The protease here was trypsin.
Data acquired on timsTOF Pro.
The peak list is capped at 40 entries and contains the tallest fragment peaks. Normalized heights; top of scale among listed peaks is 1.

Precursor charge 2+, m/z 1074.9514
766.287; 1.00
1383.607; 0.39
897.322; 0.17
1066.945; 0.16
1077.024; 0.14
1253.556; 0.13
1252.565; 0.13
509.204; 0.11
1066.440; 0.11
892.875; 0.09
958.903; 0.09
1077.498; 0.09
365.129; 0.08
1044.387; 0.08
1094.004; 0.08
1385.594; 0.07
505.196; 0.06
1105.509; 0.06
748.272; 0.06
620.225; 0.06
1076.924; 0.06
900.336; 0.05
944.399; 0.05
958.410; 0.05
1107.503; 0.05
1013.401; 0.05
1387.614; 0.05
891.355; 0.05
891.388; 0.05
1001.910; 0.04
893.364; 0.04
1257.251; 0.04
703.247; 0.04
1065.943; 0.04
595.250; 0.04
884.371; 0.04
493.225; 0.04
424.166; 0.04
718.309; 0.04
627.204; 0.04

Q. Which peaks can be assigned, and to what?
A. 509.204 = y6; 766.287 = y8; 897.322 = y9; 1044.387 = y10; 365.129 = b3; 493.225 = b4; 891.355 = b8; 1105.509 = b10; 1252.565 = b11; 1383.607 = b12; 892.875 = b16²⁺; 958.410 = b17²⁺; 1001.910 = b18²⁺; 748.272 = y8-H2O; 884.371 = b16-NH3²⁺; 1077.498 = a10; 1065.943 = precursor-H2O²⁺; 1066.440 = precursor-NH3²⁺; 958.903 = b17²⁺+i; 1066.945 = precursor-NH3²⁺+i

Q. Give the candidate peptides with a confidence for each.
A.
1. C[+57.0215]GFKPGEDTIFMPC[+57.0215]SGMSGA (confidence 99%)

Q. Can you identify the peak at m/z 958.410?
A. The peak at m/z 958.410 is b17²⁺: the first 17 residues (CGFKPGEDTIFMPCSGM), charge 2+.

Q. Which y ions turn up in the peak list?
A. y6, y8, y9 and y10.

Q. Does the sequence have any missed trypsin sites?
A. Missed cleavages: none.